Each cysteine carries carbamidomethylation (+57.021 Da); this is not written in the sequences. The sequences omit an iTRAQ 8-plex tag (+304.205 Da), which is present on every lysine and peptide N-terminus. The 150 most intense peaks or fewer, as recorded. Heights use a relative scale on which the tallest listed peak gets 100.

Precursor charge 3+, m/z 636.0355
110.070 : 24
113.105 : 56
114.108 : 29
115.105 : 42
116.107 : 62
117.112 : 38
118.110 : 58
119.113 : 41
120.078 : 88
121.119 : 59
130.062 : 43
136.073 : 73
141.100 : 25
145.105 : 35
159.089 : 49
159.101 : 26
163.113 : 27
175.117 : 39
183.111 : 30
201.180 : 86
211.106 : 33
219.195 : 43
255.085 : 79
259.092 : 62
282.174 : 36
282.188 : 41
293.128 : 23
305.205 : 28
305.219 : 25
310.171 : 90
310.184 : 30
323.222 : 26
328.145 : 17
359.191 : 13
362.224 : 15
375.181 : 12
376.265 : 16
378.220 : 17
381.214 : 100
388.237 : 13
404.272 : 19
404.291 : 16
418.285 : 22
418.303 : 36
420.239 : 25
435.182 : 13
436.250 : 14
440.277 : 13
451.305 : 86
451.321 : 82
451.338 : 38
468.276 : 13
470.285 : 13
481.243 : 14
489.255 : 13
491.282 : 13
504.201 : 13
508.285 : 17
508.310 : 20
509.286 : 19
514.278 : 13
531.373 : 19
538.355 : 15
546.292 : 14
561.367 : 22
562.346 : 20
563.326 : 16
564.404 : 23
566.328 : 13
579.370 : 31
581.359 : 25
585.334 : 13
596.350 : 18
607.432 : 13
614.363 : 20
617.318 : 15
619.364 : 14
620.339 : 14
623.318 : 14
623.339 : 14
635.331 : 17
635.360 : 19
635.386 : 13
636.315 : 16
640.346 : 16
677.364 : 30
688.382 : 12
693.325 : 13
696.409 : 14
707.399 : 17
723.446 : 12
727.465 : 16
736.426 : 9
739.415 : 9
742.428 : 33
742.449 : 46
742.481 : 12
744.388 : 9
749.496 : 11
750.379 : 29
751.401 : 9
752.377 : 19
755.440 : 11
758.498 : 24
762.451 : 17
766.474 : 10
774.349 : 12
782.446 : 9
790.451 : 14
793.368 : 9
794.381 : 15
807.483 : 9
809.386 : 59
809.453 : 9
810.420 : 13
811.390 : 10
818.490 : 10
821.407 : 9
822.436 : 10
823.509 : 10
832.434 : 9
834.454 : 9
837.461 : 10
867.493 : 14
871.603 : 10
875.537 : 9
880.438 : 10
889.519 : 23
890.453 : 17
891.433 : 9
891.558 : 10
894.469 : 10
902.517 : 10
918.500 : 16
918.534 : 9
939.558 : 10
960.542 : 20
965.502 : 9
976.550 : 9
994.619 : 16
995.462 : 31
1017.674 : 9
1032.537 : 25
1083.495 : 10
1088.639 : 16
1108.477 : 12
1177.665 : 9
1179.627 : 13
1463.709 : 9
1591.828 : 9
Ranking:
* WEGLQNFLYK	high, 90%
Modified residues: only the fixed ones
Calculated mass: 1905.0610 Da
Precursor error: +12.4 ppm
Intensity explained: 21%
Backbone bonds with an ion: 8 of 9
Protein match: Carboxypeptidase (Ahy_A03g016980, A0A445E4U9)
Protein positions: 398-407
Organism: Arachis hypogaea
Stretches of unproven order: L8-Y9
Assigned peaks: 113.105 (reporter); 114.108 (reporter); 115.105 (reporter); 116.107 (reporter); 117.112 (reporter); 118.110 (reporter); 119.113 (reporter); 121.119 (reporter); 136.073 (imm Y); 159.089 (imm W); 451.321 (y(1)); 491.282 (b(1)); 620.339 (b(2)); 677.364 (b(3)); 727.465 (y(3)); 762.451 (a(4)); 790.451 (b(4)); 918.500 (b(5)); 1032.537 (b(6)); 1179.627 (b(7))

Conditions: Sample origin: Arachis hypogaea. Experimental condition: run type: fraction series; material: shell; extract: high-pH reversed-phase peptide fraction; itraq channels: mixed treatment conditions. Digestion enzyme: trypsin. The instrument in this experiment was TripleTOF 5600.